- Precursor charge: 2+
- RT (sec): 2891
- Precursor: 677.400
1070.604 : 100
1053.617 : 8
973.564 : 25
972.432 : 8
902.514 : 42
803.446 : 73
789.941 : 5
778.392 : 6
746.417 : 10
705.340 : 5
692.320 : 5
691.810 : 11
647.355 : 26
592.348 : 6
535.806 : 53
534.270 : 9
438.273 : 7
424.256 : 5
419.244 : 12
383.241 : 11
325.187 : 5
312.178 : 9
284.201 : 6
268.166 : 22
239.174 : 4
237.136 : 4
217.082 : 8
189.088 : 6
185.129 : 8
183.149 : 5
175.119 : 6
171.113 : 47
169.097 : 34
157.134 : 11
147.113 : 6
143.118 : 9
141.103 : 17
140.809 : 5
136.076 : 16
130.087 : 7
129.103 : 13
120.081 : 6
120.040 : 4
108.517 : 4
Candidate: VALPAVGVLDMLR
Certainty: secure
Molecular formula: C61H108N16O16S
Theoretical neutral mass: 1352.7850 Da
Explained intensity: 73%
Protein match: prolyl oligopeptidase (Celly_1179, F0RG41)
Residues: 575-587
Species: Cellulophaga lytica
Neutral mass: 1352.785 Da
Residues whose order the peaks leave open: V1-A2, P4-A5, M11-L12
Peak assignments:
175.12: y1
419.24: y3
534.27: y4
647.36: y5
746.42: y6
803.45: y7
902.51: y8
1070.60: y10
535.81: y10++
592.35: y11++
171.11: b2
284.20: b3
143.12: a2
141.10: internal PA-CO
157.13: internal AL-CO
169.10: internal PA
185.13: internal AL
268.17: internal PAV
325.19: internal PAVG
424.26: internal PAVGV

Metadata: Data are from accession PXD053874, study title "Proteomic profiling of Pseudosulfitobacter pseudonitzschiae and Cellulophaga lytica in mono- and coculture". The study covers Cellulophaga lytica and Pseudosulfitobacter pseudonitzschiae. Conditions of this sample: material: cells from agar colonies; medium: RMAR agar (1.2% agar). enzyme=trypsin. The mass spectrometer used was Orbitrap Exploris 480, with HCD as the fragmentation method.